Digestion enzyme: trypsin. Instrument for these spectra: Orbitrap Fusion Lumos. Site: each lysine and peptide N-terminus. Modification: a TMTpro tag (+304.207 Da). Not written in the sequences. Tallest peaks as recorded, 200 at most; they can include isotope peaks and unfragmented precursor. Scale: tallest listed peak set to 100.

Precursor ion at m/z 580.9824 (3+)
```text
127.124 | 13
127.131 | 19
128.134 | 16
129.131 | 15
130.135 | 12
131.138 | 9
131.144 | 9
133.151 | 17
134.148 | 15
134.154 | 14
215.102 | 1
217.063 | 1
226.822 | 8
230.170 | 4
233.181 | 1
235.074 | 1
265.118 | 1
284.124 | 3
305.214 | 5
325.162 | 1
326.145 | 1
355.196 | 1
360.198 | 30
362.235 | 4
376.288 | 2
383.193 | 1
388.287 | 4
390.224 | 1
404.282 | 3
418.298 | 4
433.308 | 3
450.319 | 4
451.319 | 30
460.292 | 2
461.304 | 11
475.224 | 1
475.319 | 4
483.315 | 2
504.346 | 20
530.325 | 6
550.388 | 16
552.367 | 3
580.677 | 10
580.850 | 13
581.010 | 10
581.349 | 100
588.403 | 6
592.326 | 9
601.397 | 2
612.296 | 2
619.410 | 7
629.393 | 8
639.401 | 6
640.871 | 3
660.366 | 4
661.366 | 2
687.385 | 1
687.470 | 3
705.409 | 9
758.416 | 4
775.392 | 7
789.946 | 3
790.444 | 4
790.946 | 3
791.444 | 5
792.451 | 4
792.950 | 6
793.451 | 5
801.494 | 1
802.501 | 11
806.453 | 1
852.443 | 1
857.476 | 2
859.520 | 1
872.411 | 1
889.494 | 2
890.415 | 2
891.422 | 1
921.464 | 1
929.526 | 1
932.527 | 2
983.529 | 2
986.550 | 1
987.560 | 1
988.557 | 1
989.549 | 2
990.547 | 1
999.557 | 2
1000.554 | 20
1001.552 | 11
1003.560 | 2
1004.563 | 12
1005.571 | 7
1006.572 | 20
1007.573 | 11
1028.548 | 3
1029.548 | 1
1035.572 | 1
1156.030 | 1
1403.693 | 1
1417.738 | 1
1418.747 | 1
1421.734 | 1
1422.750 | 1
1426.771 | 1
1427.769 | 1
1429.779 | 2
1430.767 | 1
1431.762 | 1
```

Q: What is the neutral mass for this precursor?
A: The value is 1739.925 Da, the product of (m/z − 1.00728) and 3.

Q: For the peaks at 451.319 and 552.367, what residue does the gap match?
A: A residue mass of 101.048, that of threonine (T), matches the observed gap of 101.048.

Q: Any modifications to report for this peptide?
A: Yes, the peptide is modified: oxidation on M5.

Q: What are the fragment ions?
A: 127.124 reporter; 127.131 reporter; 128.134 reporter; 129.131 reporter; 130.135 reporter; 131.138 reporter; 131.144 reporter; 133.151 reporter; 134.148 reporter; 134.154 reporter; 305.214 intact tag; 433.308 y1-H2O; 451.319 y1; 552.367 y2; 592.326 b3; 639.401 y3; 705.409 b4; 852.443 b5; 889.494 y5; 921.464 b6-H2O

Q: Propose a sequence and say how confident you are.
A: DTAIM[Oxidation]SYSTK
Confidence: confident, 99%

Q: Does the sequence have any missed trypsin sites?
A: None present.